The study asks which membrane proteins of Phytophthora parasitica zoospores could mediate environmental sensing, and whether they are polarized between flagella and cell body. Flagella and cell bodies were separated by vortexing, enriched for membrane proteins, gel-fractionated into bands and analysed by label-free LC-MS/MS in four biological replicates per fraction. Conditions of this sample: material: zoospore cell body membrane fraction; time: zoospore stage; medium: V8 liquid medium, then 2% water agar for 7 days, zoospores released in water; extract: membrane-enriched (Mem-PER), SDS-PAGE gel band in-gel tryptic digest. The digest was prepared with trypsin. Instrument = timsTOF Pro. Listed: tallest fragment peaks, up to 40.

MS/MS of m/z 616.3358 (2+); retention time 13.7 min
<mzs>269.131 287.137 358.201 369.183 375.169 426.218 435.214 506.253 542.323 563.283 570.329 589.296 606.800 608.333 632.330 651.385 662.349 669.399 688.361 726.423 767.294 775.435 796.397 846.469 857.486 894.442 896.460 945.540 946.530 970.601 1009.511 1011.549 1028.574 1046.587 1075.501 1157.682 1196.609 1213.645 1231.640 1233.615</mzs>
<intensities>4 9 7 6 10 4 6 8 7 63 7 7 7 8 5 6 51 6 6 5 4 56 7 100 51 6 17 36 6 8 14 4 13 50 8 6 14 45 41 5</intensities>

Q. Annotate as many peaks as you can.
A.
287.137 → b3
369.183 → b4-NH3
435.214 → y5
506.253 → y6
563.283 → y7
570.329 → b6
651.385 → b7-H2O
662.349 → y8
669.399 → b7
726.423 → b8
775.435 → y9
846.469 → y10
945.540 → y11
1028.574 → y12-H2O
1046.587 → y12

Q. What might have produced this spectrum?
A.
#1 GQTVALVGASGSGK, 99%

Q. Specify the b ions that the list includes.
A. b3, b6, b7 and b8.